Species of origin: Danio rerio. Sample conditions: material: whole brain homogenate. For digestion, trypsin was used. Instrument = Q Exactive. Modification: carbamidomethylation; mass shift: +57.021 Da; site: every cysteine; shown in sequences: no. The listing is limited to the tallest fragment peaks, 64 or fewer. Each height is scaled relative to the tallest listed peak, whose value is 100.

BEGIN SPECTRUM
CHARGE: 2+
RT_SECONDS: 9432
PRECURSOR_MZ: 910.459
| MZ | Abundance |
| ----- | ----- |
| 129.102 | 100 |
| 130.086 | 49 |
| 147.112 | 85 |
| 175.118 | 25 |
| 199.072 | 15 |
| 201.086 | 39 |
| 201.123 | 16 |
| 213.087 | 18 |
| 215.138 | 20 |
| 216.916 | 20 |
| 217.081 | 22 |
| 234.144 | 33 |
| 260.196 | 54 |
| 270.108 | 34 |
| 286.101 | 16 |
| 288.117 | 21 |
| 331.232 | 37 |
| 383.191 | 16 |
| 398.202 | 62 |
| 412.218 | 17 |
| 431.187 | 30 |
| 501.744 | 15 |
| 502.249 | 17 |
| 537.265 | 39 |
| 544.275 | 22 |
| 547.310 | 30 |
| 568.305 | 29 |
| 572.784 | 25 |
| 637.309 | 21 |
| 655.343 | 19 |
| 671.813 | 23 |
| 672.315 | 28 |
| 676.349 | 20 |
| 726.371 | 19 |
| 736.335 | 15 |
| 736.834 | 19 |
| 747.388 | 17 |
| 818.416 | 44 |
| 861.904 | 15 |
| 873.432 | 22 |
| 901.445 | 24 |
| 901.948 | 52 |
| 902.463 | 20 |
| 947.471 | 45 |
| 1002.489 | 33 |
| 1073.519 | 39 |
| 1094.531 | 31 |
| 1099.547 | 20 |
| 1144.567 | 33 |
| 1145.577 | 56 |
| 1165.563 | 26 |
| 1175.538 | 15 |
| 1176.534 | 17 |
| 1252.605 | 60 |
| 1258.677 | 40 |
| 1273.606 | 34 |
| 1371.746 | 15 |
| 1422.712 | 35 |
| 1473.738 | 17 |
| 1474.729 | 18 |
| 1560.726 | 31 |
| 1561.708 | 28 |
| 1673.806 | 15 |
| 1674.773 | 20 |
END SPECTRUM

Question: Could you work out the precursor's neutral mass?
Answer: It is 1818.903 Da, since (m/z − 1.00728) × 2 gives that value.

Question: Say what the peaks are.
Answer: [(147.112, "y1"), (260.196, "y2"), (331.232, "y3"), (547.310, "y5"), (676.349, "y6"), (747.388, "y7"), (818.416, "y8"), (947.471, "y9"), (1094.531, "y10"), (1165.563, "y11"), (1252.605, "y12"), (1422.712, "y14"), (398.202, "b4"), (568.305, "b6"), (655.343, "b7"), (726.371, "b8"), (873.432, "b9"), (1002.489, "b10"), (501.744, "b10^2+"), (1073.519, "b11"), (537.265, "b11^2+"), (1144.567, "b12"), (572.784, "b12^2+"), (1273.606, "b13"), (637.309, "b13^2+"), (1560.726, "b16"), (1673.806, "b17"), (129.102, "y1-18"), (130.086, "y1-17"), (1674.773, "y17-17"), (671.813, "b14-18^2+"), (672.315, "b14-17^2+"), (736.335, "b15-18^2+"), (736.834, "b15-17^2+"), (901.445, "prec-18^2+"), (901.948, "prec-17^2+"), (199.072, "internal ES-18"), (201.086, "internal EA"), (201.123, "internal LS"), (213.087, "internal PD"), (217.081, "internal ES"), (270.108, "internal GPD"), (288.117, "internal AES"), (383.191, "internal PDGL"), (502.249, "b10^2+ M+1")]

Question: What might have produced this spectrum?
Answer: KGPDGLSAFEAAESEAIK (confidence 99%)

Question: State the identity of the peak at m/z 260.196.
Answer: m/z 260.196 is due to y2, that is, the last 2 residues (IK), charge 1+.

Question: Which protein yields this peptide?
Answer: Myotrophin (mtpn, Q7T2B9), residues 97 to 114.

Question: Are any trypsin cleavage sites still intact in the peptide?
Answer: The enzyme failed to cut after K1, giving a count of 1.

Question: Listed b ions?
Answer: b4, b6, b7, b8, b9, b10, b11, b12, b13, b16 and b17.